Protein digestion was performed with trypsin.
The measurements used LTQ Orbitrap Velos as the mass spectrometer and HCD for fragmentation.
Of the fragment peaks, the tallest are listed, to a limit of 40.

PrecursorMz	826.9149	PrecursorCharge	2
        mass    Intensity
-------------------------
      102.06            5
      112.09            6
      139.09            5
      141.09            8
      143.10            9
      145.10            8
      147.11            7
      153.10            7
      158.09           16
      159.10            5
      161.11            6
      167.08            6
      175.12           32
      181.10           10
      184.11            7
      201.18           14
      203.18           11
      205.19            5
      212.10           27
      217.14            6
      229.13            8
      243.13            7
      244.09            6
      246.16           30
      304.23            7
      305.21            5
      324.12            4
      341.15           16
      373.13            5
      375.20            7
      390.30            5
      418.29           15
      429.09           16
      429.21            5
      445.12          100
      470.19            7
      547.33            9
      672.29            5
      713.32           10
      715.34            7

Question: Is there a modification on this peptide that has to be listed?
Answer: Yes. Modification entry: an iTRAQ 8-plex tag on the N-terminus and oxidation on M5.

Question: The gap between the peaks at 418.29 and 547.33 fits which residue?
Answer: With a residue mass of 129.04, glutamate (E) matches the gap of 129.04.

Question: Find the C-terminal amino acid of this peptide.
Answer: R (arginine).

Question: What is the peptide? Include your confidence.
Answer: {"[+304.2054]-IEFPM[+15.9949]PNEEAR": "firm"}

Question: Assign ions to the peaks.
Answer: imm E at 102.06 | imm R-NH3 at 112.09 | y1-NH3 at 158.09 | y1 at 175.12 | y2-NH3 at 229.13 | y2 at 246.16 | whole tag at 305.21 | internal PNE at 341.15 | internal NEE at 373.13 | y3 at 375.20 | a1 at 390.30 | b1 at 418.29 | internal PNEE at 470.19 | b2 at 547.33 | y6 at 715.34

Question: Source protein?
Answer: 26S proteasome regulatory subunit 6A (Psmc3, Q63569, Rattus norvegicus), residues 352 to 362 (shared; other genes: 1).

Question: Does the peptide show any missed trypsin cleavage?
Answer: Zero missed sites.

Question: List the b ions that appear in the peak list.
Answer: b1 and b2.